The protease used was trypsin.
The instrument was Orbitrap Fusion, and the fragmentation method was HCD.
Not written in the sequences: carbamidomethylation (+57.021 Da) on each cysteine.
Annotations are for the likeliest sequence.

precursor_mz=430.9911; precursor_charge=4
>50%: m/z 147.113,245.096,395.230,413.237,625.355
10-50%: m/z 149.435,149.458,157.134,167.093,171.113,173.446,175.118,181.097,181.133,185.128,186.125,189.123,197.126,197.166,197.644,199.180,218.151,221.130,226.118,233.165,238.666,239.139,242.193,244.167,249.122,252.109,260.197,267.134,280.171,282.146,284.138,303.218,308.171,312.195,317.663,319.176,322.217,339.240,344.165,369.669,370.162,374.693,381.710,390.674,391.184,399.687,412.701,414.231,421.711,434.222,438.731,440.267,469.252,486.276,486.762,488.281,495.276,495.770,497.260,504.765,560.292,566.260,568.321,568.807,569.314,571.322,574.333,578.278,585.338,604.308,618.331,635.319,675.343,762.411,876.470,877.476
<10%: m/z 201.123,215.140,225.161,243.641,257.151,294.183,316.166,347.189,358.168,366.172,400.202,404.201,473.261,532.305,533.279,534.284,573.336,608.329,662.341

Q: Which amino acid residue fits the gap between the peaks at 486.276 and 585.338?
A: gap=99.062; residue=valine (V); residue mass=99.068

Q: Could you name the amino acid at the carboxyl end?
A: The residue is lysine (K).

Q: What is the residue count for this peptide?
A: Residue count: 14.

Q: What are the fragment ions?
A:
- 147.113: y1 +K
- 303.218: y2 +R
- 440.267: y3 +H
- 568.321: y4 +Q
- 625.355: y5 +G
- 762.411: y6 +H
- 381.710: y6²⁺
- 876.470: y7 +N
- 438.731: y7²⁺
- 495.276: y8²⁺ +L
- 568.807: y9²⁺ +F
- 618.331: y10²⁺ +V
- 339.240: b3 +KIP
- 486.276: b4 +M(ox)
- 243.641: b4²⁺
- 585.338: b5 +V
- 608.329: y5-NH3
- 486.762: y8-NH3²⁺
- 560.292: y9-NH3²⁺
- 225.161: b2-NH3
- 322.217: b3-NH3
- 469.252: b4-NH3
- 344.165: int PM(ox)V
- 877.476: y7+i

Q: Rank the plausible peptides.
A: KIPM(ox)VFLNHGQHRK (confident)

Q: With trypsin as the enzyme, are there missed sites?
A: The count is 2, after K1 and R13.

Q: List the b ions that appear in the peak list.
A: b3, b4 and b5.

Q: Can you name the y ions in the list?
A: y1, y2, y3, y4, y5, y6, y7, y8, y9 and y10.